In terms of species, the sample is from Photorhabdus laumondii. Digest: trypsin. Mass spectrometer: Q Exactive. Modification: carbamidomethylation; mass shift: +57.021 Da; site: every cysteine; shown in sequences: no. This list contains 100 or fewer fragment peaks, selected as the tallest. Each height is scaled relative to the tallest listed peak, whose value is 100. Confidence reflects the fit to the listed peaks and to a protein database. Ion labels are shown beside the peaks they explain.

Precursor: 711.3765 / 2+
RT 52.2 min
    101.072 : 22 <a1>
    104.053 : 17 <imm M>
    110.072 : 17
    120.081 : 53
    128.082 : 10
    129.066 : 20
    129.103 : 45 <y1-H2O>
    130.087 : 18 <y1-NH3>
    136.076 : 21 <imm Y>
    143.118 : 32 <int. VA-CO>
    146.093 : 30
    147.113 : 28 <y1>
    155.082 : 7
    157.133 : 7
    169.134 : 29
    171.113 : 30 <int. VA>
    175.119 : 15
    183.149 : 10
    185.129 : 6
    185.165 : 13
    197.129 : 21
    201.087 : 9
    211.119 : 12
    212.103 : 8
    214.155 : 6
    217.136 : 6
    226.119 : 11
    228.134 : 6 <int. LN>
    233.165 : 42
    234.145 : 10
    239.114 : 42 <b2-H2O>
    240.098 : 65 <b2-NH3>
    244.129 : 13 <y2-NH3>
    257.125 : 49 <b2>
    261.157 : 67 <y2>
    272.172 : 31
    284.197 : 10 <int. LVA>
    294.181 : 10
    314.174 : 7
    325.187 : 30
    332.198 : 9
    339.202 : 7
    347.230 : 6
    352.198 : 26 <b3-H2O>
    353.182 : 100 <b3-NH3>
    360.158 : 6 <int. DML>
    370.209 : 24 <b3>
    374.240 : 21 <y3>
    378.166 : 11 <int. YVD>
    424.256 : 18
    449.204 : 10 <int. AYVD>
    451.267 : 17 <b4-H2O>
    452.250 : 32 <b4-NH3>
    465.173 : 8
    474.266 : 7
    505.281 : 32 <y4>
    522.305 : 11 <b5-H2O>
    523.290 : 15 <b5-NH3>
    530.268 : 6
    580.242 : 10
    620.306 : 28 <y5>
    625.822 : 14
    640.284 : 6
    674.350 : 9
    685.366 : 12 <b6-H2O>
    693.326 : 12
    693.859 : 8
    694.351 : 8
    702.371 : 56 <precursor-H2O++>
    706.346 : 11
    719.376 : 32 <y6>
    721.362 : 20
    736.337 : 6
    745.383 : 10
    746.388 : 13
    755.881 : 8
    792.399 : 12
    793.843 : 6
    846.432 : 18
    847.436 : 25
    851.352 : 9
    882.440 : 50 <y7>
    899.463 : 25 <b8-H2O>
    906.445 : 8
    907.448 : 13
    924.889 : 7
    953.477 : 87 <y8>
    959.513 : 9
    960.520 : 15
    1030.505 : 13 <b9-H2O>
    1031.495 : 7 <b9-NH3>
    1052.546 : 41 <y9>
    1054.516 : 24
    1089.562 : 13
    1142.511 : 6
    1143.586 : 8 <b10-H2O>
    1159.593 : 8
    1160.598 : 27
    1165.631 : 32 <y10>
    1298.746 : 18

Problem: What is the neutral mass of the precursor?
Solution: Take the m/z, subtract 1.00728, multiply what remains by 2, and you get 1420.738 Da.

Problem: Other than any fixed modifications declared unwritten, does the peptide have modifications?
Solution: No modifications to list.

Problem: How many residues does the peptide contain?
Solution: Peptide length = 12 residues.

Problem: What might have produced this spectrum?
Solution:
- QQLVAYVDMLNK (confident, 99%)
Looks chimeric with: FLAELTAAEGLER/2 at m/z 710.38, with 175.119 y1 | 332.198 b3 | 474.266 y4 | 674.350 y6 | 745.383 y7 | 846.432 y8 | 959.513 y9 | 1159.593 y11